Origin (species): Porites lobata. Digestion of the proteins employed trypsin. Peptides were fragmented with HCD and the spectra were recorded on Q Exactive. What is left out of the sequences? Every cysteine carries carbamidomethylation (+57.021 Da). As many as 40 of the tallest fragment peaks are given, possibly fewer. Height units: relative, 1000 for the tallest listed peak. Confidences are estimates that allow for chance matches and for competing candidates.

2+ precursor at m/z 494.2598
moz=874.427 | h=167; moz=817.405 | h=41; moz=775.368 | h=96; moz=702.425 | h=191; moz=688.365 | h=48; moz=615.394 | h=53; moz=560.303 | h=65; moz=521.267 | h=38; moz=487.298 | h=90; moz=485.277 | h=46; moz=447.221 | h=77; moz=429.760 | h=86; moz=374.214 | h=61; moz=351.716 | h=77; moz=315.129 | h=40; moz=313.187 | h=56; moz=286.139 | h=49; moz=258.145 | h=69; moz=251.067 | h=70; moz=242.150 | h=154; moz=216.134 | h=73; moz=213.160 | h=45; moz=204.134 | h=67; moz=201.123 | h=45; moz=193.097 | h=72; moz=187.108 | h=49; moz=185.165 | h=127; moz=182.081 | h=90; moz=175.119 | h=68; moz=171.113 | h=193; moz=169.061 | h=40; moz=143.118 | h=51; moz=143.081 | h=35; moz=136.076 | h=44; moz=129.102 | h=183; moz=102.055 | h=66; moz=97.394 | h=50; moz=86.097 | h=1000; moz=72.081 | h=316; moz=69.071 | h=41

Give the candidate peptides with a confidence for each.
IGEQLNEGK
Certainty: firm, 99%

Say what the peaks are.
- immonium L/I, 86.097
- immonium E, 102.055
- y1-H2O+, 129.102
- a2+, 143.118
- b2+, 171.113
- y2-NH3+, 187.108
- y2+, 204.134
- internal QL, 242.150
- internal GEQ, 315.129
- y4+, 447.221
- y5+, 560.303
- y6+, 688.365
- y7+, 817.405
- y8+, 874.427

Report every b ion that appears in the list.
b2.